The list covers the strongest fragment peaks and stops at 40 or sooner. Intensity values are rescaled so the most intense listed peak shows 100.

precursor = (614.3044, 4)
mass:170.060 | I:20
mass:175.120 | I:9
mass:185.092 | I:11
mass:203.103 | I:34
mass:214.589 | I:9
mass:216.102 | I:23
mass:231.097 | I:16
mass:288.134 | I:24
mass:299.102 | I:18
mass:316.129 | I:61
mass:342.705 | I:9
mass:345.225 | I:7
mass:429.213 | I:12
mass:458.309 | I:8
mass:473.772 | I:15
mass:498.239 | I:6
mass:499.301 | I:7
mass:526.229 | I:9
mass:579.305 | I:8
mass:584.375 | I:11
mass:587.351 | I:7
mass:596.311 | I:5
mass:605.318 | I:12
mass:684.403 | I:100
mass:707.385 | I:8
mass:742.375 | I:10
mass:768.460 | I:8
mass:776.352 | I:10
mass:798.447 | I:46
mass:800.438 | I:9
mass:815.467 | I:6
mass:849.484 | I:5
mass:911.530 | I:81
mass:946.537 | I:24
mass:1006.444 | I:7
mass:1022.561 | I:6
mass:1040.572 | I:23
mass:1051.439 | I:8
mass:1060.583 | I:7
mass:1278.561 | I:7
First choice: TEFDREIDMGSLNPGKQLFEK
Confidence: highly likely, 90%
Lower-ranked matches: none in contention
Modifications: none; Calculated monoisotopic mass: 2453.1897 Da; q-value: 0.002; Protein: Hexokinase-2 (Hk2, O08528); Location: 275-295; Organism: Mus musculus; Precursor neutral mass: 2453.188 Da
Fragment ions: 203.103: a(2); 231.097: b(2); 473.772: y(8)(2+); 849.484: y(7); 946.537: y(8); 1006.444: b(8); 1060.583: y(9)
Likely also present: WELNPEIVAR (2+, m/z 613.83): 175.120: y(1); 316.129: b(2); 345.225: y(3); 429.213: b(3); 458.309: y(4); 587.351: y(5); 684.403: y(6); 798.447: y(7); 911.530: y(8); 1040.572: y(9)

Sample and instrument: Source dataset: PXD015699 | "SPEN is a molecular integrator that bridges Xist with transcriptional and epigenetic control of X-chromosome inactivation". Origin (species): Mus musculus. Recorded for this sample: material: nuclear extract; extract: GFP-trap immunoprecipitate. Proteolysis was carried out with trypsin. How were the spectra acquired? On Q Exactive HF-X, using HCD.